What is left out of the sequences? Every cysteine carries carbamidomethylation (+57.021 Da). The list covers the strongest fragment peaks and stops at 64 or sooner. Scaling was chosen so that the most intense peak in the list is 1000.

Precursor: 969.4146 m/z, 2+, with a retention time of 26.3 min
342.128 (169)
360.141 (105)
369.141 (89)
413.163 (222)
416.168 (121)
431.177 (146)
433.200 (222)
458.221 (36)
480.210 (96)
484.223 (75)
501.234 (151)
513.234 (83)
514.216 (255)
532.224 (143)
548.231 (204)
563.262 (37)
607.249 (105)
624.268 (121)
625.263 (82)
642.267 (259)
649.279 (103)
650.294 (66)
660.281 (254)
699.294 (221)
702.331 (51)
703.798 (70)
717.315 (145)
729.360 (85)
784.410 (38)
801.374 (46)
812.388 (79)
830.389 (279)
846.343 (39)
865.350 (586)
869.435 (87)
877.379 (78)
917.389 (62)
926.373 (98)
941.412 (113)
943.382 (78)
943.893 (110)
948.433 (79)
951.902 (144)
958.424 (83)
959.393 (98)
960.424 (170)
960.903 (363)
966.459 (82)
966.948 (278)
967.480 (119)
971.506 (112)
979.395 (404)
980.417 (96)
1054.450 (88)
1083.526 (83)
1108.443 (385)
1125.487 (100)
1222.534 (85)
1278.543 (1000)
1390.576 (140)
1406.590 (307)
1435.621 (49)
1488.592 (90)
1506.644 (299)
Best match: ETEATQGIENSETDEER [near certain, 99%]
Modified residues: none
Precursor error: +0.6 ppm
Bond coverage: 11 of 16
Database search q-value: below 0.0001
Observed mass: 1936.815 Da
Residues whose order the peaks leave open: E1-E3, S11-E12, E15-R17
Fragment assignments: 342.128 [b3-H2O], 360.141 [b3], 413.163 [b4-H2O], 431.177 [b4], 433.200 [y3], 514.216 [b5-H2O], 532.224 [b5], 548.231 [y4], 642.267 [b6-H2O], 649.279 [y5], 660.281 [b6], 699.294 [b7-H2O], 703.798 [y12++], 717.315 [b7], 812.388 [b8-H2O], 830.389 [b8], 865.350 [y7], 941.412 [b9-H2O], 960.424 [precursor-H2O++], 960.903 [precursor-NH3++], 979.395 [y8], 1108.443 [y9], 1278.543 [y11], 1390.576 [b13], 1406.590 [y12], 1488.592 [b14-NH3]

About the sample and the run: Sampled organism(s): Arabidopsis thaliana. The sample: extract: IgG bead affinity purification, in-gel tryptic digest. Proteolysis was carried out with trypsin. Spectrometer: maXis.